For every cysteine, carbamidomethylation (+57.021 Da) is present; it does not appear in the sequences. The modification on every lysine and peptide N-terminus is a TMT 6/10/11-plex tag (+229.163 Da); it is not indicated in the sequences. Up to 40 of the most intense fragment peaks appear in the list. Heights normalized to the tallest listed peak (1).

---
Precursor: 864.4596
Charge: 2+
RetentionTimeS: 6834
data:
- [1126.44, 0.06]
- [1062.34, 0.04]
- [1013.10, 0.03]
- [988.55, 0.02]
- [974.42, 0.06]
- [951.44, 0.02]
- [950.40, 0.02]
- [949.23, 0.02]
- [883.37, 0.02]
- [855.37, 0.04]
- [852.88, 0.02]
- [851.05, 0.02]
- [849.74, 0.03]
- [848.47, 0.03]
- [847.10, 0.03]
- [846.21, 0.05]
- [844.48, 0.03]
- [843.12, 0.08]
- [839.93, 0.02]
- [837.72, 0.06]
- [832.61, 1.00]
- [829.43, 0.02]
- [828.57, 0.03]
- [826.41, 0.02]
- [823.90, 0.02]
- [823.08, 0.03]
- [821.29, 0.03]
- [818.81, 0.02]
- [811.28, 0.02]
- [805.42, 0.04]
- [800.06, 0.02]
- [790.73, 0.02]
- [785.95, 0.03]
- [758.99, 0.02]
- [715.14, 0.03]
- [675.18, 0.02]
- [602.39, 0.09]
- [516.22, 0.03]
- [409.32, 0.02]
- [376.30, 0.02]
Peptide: SLCM[+15.9949]FEIPKE 0.90
Mods: oxidation on M4
Molecular formula: C71[13C]8H128N14[15N]2O22S2
Mass error: +0.4 ppm
Share of listed intensity explained: 13%
Bonds covered: 2 of 9
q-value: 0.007
Source protein: Mediator of RNA polymerase II transcription subunit 9 (MED9, Q9NWA0)
Organism: Homo sapiens
Observed mass: 1726.905 Da
Fragment assignments: 602.39 (y3); 826.41 (y5-H2O); 844.48 (y5); 855.37 (p-H2O^2); 974.42 (y6-NH3); 1126.44 (b7)

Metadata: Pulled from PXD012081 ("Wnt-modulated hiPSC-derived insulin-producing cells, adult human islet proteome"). The sample originates from Homo sapiens. Proteolysis was carried out with trypsin. Fragment spectra were generated by CID and measured on Orbitrap Fusion. Fragment tolerance: 0.5 m/z.